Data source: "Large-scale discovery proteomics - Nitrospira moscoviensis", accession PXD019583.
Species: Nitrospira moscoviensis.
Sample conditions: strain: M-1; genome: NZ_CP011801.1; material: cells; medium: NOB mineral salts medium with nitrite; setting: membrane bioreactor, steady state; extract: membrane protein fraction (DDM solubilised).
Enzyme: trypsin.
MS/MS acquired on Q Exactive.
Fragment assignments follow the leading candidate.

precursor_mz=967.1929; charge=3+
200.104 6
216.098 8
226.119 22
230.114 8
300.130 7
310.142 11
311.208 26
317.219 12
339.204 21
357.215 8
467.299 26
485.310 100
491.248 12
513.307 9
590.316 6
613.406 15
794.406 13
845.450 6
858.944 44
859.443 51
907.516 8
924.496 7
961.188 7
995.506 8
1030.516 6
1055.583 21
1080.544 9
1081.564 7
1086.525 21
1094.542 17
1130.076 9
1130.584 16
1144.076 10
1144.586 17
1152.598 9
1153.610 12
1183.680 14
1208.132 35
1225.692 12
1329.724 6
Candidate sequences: not identified